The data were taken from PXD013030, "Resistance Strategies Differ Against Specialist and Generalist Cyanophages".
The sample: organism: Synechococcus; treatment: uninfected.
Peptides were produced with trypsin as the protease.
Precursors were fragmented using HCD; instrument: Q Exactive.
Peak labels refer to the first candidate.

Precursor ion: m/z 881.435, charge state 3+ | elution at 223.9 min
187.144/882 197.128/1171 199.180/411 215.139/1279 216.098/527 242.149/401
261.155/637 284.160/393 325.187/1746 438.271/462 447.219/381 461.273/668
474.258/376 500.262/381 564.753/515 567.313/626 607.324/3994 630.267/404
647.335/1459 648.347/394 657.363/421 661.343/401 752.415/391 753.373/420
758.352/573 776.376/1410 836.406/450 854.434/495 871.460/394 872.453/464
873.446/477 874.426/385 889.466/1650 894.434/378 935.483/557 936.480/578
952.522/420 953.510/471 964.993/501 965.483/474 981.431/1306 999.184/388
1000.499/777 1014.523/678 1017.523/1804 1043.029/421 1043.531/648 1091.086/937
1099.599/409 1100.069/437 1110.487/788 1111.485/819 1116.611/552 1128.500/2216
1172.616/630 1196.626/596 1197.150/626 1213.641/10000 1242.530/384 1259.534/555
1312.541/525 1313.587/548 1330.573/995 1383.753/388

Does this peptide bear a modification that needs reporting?
Yes, the peptide has carbamidomethylation on C7.

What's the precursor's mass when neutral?
Taking the proton mass 1.00728 off the m/z and then multiplying by 3 gives 2641.283 Da.

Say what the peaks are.
187.14 (a2), 197.13 (b2-18), 215.14 (b2), 216.10 (NT internal), 242.15 (QL internal), 261.16 (y2), 325.19 (PVQ internal), 438.27 (PVQL internal), 461.27 (y4), 500.26 (y9-18^2+), 567.31 (PVQLE internal), 607.32 (y11^2+), 647.34 (y6), 648.35 (y12-17^2+), 776.38 (y7), 871.46 (y8-18), 889.47 (y8), 981.43 (b8), 1000.50 (y9-17), 1017.52 (y9), 1110.49 (b9-18), 1111.49 (b9-17), 1128.50 (b9), 1196.63 (y11-17), 1213.64 (y11), 1242.53 (b10-17), 1259.53 (b10), 1330.57 (b11), 1383.75 (y13)

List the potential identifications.
TLINTYC[+57.0215]DFMAVPVQLEGETVNK
Posterior probability: 0.99

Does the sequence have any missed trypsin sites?
No missed sites.

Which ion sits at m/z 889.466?
m/z 889.466 represents y8, namely the last 8 residues (LEGETVNK), charge 1+.

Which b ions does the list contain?
b2, b8, b9, b10 and b11.